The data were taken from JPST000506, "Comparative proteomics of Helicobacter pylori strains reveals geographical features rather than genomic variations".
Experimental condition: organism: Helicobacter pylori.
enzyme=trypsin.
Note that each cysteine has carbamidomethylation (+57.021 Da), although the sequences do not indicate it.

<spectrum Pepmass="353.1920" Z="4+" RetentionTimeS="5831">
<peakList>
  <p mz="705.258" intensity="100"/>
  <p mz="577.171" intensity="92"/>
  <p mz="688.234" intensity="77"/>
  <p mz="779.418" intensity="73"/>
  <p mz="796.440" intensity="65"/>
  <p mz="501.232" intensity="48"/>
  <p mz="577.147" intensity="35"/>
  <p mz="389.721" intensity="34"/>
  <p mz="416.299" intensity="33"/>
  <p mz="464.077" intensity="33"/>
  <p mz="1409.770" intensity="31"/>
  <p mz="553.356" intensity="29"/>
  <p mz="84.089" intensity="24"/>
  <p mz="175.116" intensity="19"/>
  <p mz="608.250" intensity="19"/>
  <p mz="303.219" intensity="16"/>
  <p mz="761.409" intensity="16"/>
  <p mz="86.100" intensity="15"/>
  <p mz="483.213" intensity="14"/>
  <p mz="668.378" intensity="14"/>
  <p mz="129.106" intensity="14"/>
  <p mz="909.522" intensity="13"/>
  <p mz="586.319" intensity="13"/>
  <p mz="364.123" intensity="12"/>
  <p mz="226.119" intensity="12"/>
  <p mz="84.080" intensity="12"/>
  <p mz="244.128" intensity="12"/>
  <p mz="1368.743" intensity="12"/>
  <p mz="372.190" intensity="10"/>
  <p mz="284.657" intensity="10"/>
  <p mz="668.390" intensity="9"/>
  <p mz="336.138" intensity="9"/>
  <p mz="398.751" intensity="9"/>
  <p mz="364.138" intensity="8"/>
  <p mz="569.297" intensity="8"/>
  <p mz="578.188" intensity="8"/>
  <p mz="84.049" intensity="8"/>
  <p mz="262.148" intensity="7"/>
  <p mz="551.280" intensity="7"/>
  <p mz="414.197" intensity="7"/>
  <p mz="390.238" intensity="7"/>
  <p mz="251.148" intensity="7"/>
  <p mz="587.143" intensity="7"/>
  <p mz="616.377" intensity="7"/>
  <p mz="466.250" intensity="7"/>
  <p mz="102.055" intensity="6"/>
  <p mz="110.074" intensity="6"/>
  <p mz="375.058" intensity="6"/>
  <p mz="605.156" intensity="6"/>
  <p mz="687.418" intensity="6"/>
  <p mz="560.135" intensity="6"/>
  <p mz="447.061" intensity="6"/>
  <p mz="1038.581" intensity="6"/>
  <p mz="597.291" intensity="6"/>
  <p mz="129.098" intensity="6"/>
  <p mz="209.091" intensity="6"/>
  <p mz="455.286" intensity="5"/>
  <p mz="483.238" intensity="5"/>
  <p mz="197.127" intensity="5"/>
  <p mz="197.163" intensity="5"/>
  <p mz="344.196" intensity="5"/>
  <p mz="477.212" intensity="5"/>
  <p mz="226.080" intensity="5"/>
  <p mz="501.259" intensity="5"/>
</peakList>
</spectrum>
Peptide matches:
1. DKQEIQDHLKR [99%]
Mods: none; Formula: C59H100N20O20; Calculated monoisotopic mass: 1408.7423 Da; Explained intensity: 41%; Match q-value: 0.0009; Taxon: Helicobacter pylori; Order not shown by the fragments: D1-K2
Peaks accounted for: y1 at 175.12, y2 at 303.22, y3 at 416.30, y4 at 553.36, y5 at 668.39, y6 at 796.44, y7 at 909.52, y8 at 1038.58, b2 at 244.13, b3 at 372.19, b4 at 501.23, y6-NH3 at 779.42, y6-H2O^2 at 389.72, b2-H2O at 226.12, b4-H2O at 483.21, b5-NH3 at 597.29, a3 at 344.20, parent at 1409.77, imm. K-NH3 at 84.08, imm. E at 102.06, imm. H at 110.07